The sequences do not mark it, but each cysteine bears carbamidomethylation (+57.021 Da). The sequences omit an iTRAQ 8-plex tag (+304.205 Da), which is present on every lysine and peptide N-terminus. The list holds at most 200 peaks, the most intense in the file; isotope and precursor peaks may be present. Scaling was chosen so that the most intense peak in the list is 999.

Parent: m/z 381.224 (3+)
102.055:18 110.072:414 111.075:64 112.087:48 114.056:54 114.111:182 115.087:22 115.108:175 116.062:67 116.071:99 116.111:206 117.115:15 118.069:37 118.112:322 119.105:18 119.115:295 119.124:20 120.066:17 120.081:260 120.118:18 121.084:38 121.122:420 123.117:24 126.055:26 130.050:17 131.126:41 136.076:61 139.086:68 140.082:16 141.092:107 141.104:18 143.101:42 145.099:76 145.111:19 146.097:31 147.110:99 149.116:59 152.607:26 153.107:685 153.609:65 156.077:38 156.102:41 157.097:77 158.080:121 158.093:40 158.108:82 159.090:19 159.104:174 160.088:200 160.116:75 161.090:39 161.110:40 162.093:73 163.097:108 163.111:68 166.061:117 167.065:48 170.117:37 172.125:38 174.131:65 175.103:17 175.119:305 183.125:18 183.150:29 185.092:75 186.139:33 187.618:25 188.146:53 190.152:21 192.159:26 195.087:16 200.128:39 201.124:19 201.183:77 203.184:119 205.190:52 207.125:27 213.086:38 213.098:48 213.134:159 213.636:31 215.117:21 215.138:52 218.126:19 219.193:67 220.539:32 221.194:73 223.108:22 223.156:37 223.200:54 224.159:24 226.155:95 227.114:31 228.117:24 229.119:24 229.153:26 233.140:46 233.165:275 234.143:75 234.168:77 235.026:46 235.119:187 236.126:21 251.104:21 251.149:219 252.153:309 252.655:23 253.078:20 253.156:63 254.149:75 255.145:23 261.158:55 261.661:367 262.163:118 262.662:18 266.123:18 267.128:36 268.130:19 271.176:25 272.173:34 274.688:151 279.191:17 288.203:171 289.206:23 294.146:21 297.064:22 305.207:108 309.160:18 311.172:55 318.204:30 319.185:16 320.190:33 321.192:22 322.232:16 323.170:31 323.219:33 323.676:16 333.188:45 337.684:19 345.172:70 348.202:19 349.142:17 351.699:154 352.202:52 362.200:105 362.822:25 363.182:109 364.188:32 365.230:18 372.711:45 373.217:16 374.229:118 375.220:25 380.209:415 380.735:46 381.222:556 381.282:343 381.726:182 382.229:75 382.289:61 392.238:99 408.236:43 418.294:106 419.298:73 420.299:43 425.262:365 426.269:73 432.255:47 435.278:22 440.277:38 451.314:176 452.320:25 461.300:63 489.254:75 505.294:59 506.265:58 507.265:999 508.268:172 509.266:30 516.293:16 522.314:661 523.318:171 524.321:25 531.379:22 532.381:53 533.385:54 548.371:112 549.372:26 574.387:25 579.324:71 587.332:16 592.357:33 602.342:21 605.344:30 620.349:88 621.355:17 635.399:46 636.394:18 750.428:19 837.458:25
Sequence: SDLPHLR
Probability: 0.99
Elemental formula: C43[13C]7H84N15[15N]O14
Matched intensity: 29%
Cleavages seen: 6 of 6
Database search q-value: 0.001
Observed mass: 1140.650 Da
Stretches of unproven order: none
Peak labels: immonium H (110.072); immonium H M+1 (111.075); immonium R-NH3 (112.087); reporter (114.111); reporter (115.108); reporter (116.111); reporter (117.115); reporter (118.112); reporter (119.105); reporter (119.115); reporter (120.118); reporter (121.122); y1-NH3 (158.093); y1 (175.119); y3^2+ (213.134); y3^2+ M+1 (213.636); y4^2+ (261.661); y4^2+ M+1 (262.163); y4^2+ M+2 (262.662); y2-NH3 (271.176); y2 (288.203); y2 M+1 (289.206); y5^2+ (318.204); internal LPH (348.202); p-H2O^3+ (375.220); y3-NH3 (408.236); y3 (425.262); y3 M+1 (426.269); y4 (522.314); y4 M+1 (523.318); y4 M+2 (524.321); a3 (592.357); b3-H2O (602.342); b3 (620.349); b3 M+1 (621.355); y5 (635.399); y6 (750.428)

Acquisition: Species: Penaeus vannamei. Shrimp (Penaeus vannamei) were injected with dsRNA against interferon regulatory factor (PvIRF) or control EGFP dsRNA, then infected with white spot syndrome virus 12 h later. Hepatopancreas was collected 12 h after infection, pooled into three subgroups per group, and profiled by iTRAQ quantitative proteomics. Sample conditions: material: hepatopancreas; treatment: white spot syndrome virus infection; time: 12 h post infection. Digestion of the proteins employed trypsin. Instrument | Q Exactive HF.